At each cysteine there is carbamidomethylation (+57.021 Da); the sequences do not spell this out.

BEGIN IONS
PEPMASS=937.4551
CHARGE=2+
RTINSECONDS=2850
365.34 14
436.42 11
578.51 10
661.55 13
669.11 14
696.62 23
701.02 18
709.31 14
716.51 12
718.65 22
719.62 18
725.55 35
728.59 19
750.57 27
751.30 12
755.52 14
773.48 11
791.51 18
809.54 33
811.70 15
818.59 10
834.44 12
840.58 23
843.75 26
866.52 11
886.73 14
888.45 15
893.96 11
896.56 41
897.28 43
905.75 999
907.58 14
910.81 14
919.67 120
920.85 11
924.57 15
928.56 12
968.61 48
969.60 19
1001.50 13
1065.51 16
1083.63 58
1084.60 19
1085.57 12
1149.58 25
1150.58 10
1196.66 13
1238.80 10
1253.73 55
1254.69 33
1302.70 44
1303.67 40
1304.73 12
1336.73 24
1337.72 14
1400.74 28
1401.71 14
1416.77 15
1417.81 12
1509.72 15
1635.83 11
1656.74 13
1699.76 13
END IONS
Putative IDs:
1. STGEVM[+15.9949]GIDKDFAAAFAK 99%
Chemical formula: C82H128N20O28S
Matched intensity: 19%
Bonds covered: 9 of 17
From protein: Carbamoyl phosphate synthase arginine-specific large chain, chloroplastic (CHLRE_08g358580v5, A0A2K3DGA4)
Species: Chlamydomonas reinhardtii
Precursor neutral mass: 1872.896 Da
Residues the ladder does not order: S1-T2, G3-E4, G7-I8, F12-A15, F16-K18
Identified fragments:
- y3, 365.34
- y7, 725.55
- y14^2, 750.57
- y8, 840.58
- y16^2, 843.75
- y9, 968.61
- y9 M+1, 969.60
- y10, 1083.63
- y10 M+1, 1084.60
- b11, 1149.58
- b11 M+1, 1150.58
- y12, 1253.73
- y12 M+1, 1254.69
- y13, 1400.74
- y13 M+1, 1401.71

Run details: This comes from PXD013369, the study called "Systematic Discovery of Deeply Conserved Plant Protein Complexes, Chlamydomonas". Source species: Chlamydomonas reinhardtii. Sample conditions: run type: fraction series; material: whole cells; fraction: 50. The sample was digested using trypsin. Frag. method: CID. Expect fragment mass errors of up to 0.5 m/z.